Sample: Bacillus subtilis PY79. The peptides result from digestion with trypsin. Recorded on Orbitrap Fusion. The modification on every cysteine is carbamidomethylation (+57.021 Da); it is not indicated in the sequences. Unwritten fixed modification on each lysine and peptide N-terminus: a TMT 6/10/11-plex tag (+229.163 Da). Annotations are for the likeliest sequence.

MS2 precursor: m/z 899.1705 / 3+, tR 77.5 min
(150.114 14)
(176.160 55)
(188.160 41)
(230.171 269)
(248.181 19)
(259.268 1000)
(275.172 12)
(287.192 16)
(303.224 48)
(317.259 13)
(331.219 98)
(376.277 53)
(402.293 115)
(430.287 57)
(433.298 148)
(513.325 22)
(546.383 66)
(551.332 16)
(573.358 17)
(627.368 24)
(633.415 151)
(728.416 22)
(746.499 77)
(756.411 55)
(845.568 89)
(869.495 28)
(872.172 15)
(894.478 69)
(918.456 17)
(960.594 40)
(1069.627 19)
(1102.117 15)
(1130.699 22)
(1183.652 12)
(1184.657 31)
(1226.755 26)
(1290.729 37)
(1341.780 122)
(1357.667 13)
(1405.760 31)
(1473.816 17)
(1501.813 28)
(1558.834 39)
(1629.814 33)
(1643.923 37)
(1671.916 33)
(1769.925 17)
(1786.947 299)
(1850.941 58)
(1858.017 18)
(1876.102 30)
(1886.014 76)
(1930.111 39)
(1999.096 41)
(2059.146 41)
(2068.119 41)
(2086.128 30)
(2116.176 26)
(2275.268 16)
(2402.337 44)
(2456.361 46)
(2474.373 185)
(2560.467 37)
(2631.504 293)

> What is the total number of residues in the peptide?
18 residues in total.

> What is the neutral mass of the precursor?
Mass (neutral) 2694.490 Da, computed as (m/z − 1.00728) × 3.

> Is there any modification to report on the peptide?
Yes. Reportable: oxidation on M3.

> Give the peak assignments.
376.277,y1 +K
433.298,y2 +G
546.383,y3 +I
633.415,y4 +S
746.499,y5 +I
845.568,y6 +V
960.594,y7 +D
1130.699,y9 +GL
1876.102,y13
331.219,b1 +T
430.287,b2 +V
1850.941,b12
513.325,b3-CH4SO
627.368,b4-CH4SO
756.411,b5-CH4SO
869.495,b6-CH4SO
1226.755,b7-CH4SO
1341.780,b8-CH4SO
1501.813,b9-CH4SO
1558.834,b10-CH4SO
1671.916,b11-CH4SO
1786.947,b12-CH4SO
1886.014,b13-CH4SO
1999.096,b14-CH4SO
2086.128,b15-CH4SO
303.224,a1
402.293,a2
230.171,whole tag

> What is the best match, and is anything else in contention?
1. TVM(ox)NELKDCGLDVISIGK | very strong, 99%